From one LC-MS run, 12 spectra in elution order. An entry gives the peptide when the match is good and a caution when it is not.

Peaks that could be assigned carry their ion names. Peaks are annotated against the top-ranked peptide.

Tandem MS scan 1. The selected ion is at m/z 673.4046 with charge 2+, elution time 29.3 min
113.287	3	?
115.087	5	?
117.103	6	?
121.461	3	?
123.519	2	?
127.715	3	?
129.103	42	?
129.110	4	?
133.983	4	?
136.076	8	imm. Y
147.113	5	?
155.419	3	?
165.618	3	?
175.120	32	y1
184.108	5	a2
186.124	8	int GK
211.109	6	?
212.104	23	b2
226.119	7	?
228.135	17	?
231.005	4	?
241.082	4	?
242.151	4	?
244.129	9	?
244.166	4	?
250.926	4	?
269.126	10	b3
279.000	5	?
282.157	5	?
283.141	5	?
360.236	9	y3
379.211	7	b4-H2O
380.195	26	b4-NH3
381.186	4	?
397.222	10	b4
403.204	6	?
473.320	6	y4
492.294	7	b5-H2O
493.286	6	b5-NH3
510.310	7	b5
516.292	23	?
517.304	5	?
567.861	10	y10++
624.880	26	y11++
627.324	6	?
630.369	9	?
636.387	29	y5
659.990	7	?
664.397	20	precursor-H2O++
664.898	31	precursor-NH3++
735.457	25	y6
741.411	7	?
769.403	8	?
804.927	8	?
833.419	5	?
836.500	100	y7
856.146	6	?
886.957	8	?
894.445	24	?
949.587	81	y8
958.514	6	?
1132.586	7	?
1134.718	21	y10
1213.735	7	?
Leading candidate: PNGKLTVYLGKR, very strong
Theoretical neutral mass: 1344.7878 Da; Organism: Homo sapiens

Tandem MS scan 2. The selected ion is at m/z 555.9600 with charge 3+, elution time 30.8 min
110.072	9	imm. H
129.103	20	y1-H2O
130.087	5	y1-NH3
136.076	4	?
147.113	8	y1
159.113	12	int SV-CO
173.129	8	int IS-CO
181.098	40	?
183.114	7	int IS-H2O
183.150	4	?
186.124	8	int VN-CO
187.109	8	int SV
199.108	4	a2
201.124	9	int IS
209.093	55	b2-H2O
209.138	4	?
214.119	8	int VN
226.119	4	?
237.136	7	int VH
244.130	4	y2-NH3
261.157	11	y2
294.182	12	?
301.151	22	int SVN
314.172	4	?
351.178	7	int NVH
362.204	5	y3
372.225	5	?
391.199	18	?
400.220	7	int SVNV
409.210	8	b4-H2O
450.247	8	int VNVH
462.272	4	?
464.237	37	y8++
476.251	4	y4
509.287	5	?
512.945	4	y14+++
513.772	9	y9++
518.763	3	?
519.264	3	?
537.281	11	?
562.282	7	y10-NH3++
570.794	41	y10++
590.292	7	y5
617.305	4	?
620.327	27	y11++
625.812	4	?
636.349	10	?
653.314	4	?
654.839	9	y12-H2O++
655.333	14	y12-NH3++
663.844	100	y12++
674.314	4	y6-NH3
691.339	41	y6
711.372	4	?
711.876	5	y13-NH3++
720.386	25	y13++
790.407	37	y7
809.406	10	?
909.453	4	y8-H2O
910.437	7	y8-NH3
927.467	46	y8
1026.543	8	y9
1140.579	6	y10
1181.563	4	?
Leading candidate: EPISVNVHVTNNTNK, very strong
Theoretical neutral mass: 1664.8482 Da; Organism: Homo sapiens

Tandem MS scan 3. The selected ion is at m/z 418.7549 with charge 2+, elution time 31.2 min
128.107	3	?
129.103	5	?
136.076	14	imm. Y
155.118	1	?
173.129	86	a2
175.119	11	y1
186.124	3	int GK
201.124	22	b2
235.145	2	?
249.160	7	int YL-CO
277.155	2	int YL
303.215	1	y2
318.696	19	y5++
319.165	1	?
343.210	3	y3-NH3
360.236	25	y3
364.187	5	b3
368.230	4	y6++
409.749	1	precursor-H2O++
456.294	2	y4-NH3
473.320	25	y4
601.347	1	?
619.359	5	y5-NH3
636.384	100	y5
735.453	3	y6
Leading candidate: TVYLGKR, very strong
Theoretical neutral mass: 835.4916 Da

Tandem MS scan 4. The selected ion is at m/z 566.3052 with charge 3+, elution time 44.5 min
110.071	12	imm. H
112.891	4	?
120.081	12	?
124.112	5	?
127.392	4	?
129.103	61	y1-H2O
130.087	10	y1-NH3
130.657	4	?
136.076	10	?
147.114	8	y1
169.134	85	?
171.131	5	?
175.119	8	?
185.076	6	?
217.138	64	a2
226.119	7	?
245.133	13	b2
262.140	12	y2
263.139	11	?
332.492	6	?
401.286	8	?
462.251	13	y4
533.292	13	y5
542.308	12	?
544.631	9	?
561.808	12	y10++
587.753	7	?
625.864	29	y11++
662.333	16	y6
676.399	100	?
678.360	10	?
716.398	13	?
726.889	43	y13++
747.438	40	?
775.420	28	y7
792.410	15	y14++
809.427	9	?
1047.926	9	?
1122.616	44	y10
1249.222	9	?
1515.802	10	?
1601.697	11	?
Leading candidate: LMSDKPLHLEASLDK, very strong
Theoretical neutral mass: 1695.8866 Da; Organism: Homo sapiens

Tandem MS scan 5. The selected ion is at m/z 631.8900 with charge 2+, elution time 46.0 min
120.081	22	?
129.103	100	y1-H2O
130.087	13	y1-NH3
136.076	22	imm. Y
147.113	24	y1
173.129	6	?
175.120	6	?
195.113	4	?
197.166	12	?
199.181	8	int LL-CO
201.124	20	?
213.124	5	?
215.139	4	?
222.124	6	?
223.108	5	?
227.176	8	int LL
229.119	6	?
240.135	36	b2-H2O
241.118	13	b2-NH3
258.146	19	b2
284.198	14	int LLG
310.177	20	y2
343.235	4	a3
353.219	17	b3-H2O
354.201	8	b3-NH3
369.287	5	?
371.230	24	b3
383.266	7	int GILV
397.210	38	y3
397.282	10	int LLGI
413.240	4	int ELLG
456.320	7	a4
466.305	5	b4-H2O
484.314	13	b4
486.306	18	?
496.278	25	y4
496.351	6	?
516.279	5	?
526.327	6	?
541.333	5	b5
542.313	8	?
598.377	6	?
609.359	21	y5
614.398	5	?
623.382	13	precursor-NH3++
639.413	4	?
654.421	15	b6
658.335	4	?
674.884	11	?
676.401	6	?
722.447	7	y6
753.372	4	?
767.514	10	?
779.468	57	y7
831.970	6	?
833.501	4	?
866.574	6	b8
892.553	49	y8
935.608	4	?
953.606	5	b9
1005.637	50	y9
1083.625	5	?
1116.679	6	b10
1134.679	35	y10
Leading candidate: KELLGILVSYK, very strong
Theoretical neutral mass: 1261.7646 Da; Organism: Homo sapiens

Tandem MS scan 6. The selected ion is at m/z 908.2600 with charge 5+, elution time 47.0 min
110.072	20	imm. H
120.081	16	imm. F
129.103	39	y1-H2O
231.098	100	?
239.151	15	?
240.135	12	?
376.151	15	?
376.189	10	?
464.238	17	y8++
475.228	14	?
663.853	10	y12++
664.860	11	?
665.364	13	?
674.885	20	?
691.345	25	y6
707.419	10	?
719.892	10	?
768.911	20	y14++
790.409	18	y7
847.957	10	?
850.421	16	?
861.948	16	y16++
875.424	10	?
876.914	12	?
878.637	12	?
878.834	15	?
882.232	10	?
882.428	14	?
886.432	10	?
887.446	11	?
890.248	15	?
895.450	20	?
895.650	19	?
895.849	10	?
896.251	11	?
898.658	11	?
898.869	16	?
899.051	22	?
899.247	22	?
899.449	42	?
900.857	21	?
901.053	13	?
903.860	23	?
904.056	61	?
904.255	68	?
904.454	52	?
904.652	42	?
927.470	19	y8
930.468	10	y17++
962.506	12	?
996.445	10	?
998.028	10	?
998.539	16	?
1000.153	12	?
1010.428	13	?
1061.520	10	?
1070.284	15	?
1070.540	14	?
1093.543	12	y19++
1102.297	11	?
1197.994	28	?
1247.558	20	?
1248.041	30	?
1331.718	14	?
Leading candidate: RQFLMSDKPLHLEASLDKEIYYHGEPISVNVHVTNNTNK, weak

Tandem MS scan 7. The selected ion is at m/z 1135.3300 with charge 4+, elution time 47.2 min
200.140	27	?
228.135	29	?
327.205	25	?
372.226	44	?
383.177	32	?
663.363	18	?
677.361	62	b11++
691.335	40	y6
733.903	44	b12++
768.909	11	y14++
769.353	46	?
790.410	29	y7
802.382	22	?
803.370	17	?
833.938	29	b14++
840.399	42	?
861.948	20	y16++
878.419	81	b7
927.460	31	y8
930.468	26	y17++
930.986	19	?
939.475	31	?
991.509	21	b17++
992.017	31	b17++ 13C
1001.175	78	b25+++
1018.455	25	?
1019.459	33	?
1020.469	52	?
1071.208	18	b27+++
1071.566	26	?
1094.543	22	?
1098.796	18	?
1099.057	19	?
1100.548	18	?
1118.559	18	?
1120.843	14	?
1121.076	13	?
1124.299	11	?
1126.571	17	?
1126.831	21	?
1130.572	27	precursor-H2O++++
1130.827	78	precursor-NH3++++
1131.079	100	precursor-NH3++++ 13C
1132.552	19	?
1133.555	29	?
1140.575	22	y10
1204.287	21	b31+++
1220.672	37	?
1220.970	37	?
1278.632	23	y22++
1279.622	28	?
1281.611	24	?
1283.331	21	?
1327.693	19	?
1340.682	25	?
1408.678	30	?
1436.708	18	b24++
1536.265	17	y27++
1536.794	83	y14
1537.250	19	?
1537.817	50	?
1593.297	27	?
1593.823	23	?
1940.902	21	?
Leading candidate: RQFLMSDKPLHLEASLDKEIYYHGEPISVNVHVTNNTNK as its M+1 isotope, strong
Theoretical neutral mass: 4536.2860 Da; Organism: Homo sapiens

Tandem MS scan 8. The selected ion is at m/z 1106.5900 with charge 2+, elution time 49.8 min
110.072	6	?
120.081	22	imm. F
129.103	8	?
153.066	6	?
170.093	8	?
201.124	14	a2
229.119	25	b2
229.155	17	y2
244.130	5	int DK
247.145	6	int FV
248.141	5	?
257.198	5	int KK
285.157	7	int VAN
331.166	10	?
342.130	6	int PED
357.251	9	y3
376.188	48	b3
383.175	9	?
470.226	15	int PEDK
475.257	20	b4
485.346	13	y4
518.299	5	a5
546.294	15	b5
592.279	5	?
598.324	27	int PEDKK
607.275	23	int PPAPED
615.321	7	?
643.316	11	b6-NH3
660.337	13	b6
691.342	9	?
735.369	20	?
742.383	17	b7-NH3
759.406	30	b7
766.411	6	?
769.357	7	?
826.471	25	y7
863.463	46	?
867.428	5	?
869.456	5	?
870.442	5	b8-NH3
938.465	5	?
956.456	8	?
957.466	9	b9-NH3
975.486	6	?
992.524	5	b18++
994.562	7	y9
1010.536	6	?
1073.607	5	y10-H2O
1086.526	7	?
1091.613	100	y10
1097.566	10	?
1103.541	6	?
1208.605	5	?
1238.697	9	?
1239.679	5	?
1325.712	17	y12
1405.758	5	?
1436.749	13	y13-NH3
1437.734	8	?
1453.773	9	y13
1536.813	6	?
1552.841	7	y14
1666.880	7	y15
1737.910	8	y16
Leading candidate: DLFVANVQSFPPAPEDKKPL, very strong
Theoretical neutral mass: 2211.1576 Da; Organism: Homo sapiens

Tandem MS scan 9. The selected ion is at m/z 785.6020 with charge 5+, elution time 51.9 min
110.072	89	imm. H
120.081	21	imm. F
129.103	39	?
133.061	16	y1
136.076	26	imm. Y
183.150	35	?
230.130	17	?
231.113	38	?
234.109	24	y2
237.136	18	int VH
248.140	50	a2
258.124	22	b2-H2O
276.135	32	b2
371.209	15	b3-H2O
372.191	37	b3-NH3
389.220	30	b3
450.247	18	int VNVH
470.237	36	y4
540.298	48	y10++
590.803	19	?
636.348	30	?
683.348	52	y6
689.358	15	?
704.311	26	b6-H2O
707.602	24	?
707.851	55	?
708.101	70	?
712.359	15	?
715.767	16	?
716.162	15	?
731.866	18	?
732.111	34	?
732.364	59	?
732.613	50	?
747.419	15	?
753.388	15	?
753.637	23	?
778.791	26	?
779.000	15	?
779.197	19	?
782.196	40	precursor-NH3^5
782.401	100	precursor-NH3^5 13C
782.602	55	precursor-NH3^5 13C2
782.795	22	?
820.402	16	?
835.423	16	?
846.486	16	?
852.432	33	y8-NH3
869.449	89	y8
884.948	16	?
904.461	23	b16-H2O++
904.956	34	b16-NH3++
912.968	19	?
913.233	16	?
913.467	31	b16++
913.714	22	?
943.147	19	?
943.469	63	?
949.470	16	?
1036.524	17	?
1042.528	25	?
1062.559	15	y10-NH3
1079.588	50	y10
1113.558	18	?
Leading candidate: QFLMSDKPLHLEASLDKEIYYHGEPISVNVHVTN, strong
Theoretical neutral mass: 3922.9564 Da; Organism: Homo sapiens

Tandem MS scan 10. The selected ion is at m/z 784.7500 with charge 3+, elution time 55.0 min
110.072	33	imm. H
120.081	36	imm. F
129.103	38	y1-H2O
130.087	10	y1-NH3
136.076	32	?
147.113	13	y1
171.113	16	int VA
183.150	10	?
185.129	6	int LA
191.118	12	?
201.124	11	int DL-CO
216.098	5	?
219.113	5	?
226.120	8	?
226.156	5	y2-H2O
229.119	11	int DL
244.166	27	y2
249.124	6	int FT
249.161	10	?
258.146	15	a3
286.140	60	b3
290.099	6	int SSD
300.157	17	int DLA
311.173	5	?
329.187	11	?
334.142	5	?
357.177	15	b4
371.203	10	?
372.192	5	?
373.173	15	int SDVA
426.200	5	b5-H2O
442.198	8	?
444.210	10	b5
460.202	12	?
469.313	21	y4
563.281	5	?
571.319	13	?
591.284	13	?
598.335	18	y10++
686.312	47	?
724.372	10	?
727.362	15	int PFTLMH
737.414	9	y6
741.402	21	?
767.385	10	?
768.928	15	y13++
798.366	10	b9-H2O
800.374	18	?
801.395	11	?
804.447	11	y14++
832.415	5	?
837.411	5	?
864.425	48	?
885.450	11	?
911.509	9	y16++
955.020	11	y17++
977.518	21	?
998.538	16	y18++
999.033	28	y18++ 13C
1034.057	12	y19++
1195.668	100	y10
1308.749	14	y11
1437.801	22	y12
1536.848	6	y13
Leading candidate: GDLASSDVAVELPFTLMHPKPK, very strong
Theoretical neutral mass: 2351.2195 Da; Organism: Homo sapiens

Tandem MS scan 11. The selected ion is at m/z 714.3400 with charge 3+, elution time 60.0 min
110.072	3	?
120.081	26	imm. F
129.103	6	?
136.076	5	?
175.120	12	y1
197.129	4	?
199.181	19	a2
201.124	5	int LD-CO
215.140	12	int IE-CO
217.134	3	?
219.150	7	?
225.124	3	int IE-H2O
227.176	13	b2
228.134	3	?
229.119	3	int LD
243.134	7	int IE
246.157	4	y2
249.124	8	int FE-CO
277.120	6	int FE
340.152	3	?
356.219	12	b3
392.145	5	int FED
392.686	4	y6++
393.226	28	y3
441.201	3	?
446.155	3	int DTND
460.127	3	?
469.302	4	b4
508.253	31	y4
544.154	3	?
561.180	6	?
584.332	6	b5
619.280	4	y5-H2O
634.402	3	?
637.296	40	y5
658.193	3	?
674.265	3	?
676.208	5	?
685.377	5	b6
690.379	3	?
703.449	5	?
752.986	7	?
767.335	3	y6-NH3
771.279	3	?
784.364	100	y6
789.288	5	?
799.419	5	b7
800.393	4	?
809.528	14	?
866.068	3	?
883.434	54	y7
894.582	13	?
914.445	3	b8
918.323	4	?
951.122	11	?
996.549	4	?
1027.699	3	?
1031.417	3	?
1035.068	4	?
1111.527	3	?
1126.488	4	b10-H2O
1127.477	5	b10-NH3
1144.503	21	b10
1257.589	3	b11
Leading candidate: LIELDTNDDDIVFEDFAR as its M+1 isotope, strong
Theoretical neutral mass: 2139.0008 Da; Organism: Homo sapiens

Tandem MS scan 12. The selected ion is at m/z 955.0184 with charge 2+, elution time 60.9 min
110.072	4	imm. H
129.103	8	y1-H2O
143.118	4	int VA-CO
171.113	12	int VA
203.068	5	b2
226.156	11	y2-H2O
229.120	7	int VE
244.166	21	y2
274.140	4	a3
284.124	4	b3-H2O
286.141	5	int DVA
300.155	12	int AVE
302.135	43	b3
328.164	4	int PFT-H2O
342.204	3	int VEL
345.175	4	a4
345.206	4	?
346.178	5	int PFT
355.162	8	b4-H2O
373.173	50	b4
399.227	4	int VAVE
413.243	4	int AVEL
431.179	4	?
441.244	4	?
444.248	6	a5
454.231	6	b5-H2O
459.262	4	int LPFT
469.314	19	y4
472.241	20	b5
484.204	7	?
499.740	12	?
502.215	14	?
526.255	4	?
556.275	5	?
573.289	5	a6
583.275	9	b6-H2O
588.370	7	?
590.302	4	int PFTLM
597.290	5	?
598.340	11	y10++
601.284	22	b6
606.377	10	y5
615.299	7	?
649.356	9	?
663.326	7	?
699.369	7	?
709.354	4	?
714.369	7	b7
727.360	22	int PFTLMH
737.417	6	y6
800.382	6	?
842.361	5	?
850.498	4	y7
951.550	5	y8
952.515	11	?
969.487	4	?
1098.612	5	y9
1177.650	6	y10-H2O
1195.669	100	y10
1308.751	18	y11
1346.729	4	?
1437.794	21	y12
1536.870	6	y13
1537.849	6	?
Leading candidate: SDVAVELPFTLMHPKPK, very strong
Theoretical neutral mass: 1908.0179 Da; Organism: Homo sapiens

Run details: The origin of the sample is Homo sapiens. The method of fragmentation was HCD.